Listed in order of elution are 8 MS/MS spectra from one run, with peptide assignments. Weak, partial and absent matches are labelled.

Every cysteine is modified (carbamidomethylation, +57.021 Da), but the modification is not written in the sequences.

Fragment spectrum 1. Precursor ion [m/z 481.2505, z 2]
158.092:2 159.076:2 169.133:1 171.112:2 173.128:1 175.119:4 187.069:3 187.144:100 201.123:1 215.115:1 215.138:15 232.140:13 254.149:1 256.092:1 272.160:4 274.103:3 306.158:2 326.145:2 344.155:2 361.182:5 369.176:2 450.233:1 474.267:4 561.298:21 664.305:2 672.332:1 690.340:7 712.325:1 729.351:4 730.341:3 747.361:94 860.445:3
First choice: TLGESIEGR
Confidence: very high, 99%
Theoretical neutral mass: 960.4876 Da
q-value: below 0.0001
Order not fixed by the main ion series: none
Fragment annotation: 175.12 y1, 232.14 y2, 361.18 y3, 474.27 y4, 561.30 y5, 690.34 y6, 747.36 y7, 860.45 y8, 215.14 b2, 272.16 b3, 158.09 y1-17, 215.12 y2-17, 344.16 y3-17, 672.33 y6-18, 729.35 y7-18, 730.34 y7-17, 254.15 b3-18, 187.14 a2, 159.08 internal-GE-28, 171.11 internal-LG, 173.13 internal-SI-28, 187.07 internal-GE, 201.12 internal-SI, 256.09 internal-GES-18, 274.10 internal-GES

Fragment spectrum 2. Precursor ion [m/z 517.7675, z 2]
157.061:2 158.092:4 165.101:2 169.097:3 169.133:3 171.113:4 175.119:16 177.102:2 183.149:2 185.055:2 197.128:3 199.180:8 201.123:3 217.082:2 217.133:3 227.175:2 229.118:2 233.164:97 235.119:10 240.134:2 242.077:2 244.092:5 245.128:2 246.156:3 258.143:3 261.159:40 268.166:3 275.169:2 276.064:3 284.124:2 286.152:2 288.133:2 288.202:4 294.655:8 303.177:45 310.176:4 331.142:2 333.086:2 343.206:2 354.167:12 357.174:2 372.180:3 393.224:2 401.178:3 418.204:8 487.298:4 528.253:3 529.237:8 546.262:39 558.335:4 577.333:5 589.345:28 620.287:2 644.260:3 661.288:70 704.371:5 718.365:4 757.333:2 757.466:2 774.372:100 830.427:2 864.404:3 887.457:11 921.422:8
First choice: FLIDQDGAR
Confidence: very high, 99%
Theoretical neutral mass: 1033.5193 Da
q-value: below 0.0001
Order not fixed by the main ion series: none
Fragment annotation: 175.12 y1, 246.16 y2, 303.18 y3, 418.20 y4, 546.26 y5, 661.29 y6, 774.37 y7, 887.46 y8, 261.16 b2, 158.09 y1-17, 286.15 y3-17, 401.18 y4-17, 528.25 y5-18, 529.24 y5-17, 644.26 y6-17, 233.16 a2, 199.18 internal-LI-28, 201.12 internal-ID-28, 227.18 internal-LI, 229.12 internal-ID, 244.09 internal-DQ, 357.17 internal-IDQ

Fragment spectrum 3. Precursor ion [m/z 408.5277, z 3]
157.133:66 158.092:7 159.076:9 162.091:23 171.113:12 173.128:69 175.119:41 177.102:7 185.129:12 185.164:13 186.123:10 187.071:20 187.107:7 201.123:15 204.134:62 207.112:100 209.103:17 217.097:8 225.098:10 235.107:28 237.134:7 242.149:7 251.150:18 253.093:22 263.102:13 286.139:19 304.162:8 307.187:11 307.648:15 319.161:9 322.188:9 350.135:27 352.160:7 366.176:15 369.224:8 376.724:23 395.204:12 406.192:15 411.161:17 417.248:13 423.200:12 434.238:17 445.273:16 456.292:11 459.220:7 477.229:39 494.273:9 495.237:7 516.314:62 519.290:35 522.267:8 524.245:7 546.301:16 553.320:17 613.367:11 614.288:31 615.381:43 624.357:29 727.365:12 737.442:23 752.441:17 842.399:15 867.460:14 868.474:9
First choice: FSFDLHASDGK
Confidence: very high, 99%
Theoretical neutral mass: 1222.5619 Da
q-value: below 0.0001
Order not fixed by the main ion series: F1-S2, D4-L5, G10-K11
Fragment annotation: 204.13 y2, 319.16 y3, 406.19 y4, 477.23 y5, 614.29 y6, 307.65 y6(2+), 842.40 y8, 495.24 y9(2+), 235.11 b2, 186.12 y2-18, 187.11 y2-17, 459.22 y5-18, 217.10 b2-18, 207.11 a2, 322.19 internal-LHA, 350.14 internal-SFD, 366.18 internal-DLH, 411.16 internal-HASD
Apparently also in the isolation window: ALGIDHVVLER, charge 3, m/z 407.90; its peaks: 175.12 y1, 185.13 b2, 242.15 b3, 304.16 y2, 417.25 y3, 516.31 y4, 615.38 y5, 752.44 y6

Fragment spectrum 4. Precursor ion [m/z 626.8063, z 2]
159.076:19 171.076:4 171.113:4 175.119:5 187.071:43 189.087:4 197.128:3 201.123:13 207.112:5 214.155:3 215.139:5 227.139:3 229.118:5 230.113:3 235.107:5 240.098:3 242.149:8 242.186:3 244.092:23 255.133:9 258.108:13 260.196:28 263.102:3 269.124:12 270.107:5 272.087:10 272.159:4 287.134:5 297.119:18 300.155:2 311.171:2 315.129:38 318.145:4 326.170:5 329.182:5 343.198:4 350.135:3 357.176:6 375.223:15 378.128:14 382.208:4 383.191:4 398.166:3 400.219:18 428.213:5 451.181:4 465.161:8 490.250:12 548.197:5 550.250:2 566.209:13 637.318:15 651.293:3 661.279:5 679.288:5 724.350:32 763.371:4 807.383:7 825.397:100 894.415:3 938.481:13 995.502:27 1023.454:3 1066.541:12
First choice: ADAGITSFDDLK
Confidence: very high, 99%
Theoretical neutral mass: 1251.5983 Da
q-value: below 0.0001
Order not fixed by the main ion series: A1-D2, L11-K12
Fragment annotation: 260.20 y2, 375.22 y3, 490.25 y4, 637.32 y5, 724.35 y6, 825.40 y7, 938.48 y8, 995.50 y9, 1066.54 y10, 187.07 b2, 258.11 b3, 315.13 b4, 428.21 b5, 242.19 y2-18, 807.38 y7-18, 240.10 b3-18, 297.12 b4-18, 159.08 a2, 230.11 a3, 287.13 a4, 400.22 a5, 171.08 internal-TS-18, 171.11 internal-GI, 189.09 internal-TS, 197.13 internal-IT-18, 201.12 internal-DL-28, 207.11 internal-SF-28, 215.14 internal-IT, 229.12 internal-DL, 235.11 internal-SF, 242.15 internal-AGI, 244.09 internal-DAG, 263.10 internal-FD, 272.16 internal-GIT, 343.20 internal-AGIT, 350.14 internal-SFD, 357.18 internal-DAGI, 378.13 internal-FDD, 451.18 internal-TSFD, 465.16 internal-SFDD

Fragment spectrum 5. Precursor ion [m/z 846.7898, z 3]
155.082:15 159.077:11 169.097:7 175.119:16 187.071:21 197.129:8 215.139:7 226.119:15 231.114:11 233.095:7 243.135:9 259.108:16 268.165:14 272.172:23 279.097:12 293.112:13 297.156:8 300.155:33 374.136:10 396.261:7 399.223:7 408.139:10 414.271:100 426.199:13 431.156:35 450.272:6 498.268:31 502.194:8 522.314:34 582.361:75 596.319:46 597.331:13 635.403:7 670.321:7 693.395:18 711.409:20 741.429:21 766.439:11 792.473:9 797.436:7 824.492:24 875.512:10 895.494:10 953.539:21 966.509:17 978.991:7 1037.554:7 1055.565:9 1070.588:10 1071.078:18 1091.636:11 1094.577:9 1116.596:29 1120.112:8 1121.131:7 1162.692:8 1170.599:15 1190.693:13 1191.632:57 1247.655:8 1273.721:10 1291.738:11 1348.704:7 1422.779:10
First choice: GEIVSVRPGPVVTMYELEPAPGLK
Confidence: very high, 99%
Theoretical neutral mass: 2537.3563 Da
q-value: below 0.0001
Order not fixed by the main ion series: G1-E2, S5-R7, P8-G9, P10-V11, P19-A20, P21-K24
Fragment annotation: 414.27 y4, 582.36 y6, 711.41 y7, 824.49 y8, 953.54 y9, 1116.60 y10, 1247.66 y11, 1348.70 y12, 1070.59 y20(2+), 1120.11 y21(2+), 187.07 b2, 300.16 b3, 399.22 b4, 741.43 b7, 895.49 b9, 1091.64 b11, 1190.69 b12, 1291.74 b13, 1422.78 b14, 978.99 b18(2+), 396.26 y4-18, 693.40 y7-18, 1273.72 b13-18, 159.08 a2, 1162.69 a12, 155.08 internal-PG, 169.10 internal-PA, 197.13 internal-PV, 215.14 internal-EI-28, 226.12 internal-APG, 233.10 internal-TM, 243.14 internal-EI, 268.17 internal-PGL, 293.11 internal-YE, 450.27 internal-PGPVV

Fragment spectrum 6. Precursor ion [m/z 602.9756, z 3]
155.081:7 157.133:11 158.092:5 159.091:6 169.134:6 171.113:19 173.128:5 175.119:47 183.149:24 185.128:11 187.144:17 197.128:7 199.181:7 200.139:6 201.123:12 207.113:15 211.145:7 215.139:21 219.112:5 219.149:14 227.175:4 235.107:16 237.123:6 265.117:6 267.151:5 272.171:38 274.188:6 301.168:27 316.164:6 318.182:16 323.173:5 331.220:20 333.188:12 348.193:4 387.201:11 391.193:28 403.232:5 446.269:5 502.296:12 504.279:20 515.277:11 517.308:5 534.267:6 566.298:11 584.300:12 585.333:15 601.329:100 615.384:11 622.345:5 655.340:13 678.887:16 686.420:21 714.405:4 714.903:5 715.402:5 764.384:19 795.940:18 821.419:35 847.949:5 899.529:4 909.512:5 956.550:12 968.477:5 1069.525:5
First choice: VAFVSFSTFGYPISER
Confidence: very high, 99%
Theoretical neutral mass: 1805.8988 Da
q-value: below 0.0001
Order not fixed by the main ion series: V1-A2, V4-S5, F6-S7, P12-I13, S14-E15
Fragment annotation: 175.12 y1, 391.19 y3, 601.33 y5, 301.17 y5(2+), 764.38 y6, 821.42 y7, 968.48 y8, 1069.53 y9, 171.11 b2, 318.18 b3, 504.28 b5, 158.09 y1-17, 584.30 y5-17

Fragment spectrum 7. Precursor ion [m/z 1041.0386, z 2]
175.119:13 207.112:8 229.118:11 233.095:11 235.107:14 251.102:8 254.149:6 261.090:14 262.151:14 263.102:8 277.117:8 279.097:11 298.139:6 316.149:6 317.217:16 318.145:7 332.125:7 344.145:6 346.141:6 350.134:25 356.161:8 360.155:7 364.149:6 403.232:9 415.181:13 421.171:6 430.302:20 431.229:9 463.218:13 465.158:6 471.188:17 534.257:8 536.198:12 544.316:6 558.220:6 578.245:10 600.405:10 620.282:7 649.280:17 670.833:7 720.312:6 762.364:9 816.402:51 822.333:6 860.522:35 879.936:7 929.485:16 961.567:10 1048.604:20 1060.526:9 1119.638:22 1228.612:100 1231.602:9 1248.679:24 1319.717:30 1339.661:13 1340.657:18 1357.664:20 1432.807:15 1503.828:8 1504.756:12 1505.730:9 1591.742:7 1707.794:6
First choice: ADIDYALAEASTPYGIIGIK
Confidence: very high, 99%
Theoretical neutral mass: 2080.0728 Da
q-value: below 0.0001
Order not fixed by the main ion series: A1-D4, P13-Y14, G15-I16, G18-K20
Fragment annotation: 317.22 y3, 430.30 y4, 600.41 y6, 860.52 y8, 961.57 y9, 1048.60 y10, 1119.64 y11, 1248.68 y12, 1319.72 y13, 1432.81 y14, 1503.83 y15, 415.18 b4, 578.25 b5, 649.28 b6, 762.36 b7, 318.15 internal-PYG, 344.15 internal-DID, 350.13 internal-DYA, 431.23 internal-PYGI, 463.22 internal-IDYA, 544.32 internal-PYGII

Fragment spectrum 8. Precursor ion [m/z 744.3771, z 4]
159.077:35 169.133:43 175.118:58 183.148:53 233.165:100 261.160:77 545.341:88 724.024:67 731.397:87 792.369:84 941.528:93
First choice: IFVDSVDTTLDHIGELMM[+15.9949]PLADGVITR
Confidence: very low, 30%
Other possibilities: IFVDSVDTTLDHIGELM[+15.9949]MPLADGVITR [very low, 30%]
Fragment annotation for the leading candidate: 175.12 y1, 545.34 y5, 731.40 y7, 941.53 y9, 261.16 b2, 233.17 a2

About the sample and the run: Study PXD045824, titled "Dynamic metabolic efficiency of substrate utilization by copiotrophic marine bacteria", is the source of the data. Organisms in this study: Alteromonas macleodii and Ruegeria pomeroyi DSS-3. The sample: strain: DSS-3; material: cells; medium: acetate. For digestion, trypsin was used. MS used: Orbitrap Fusion.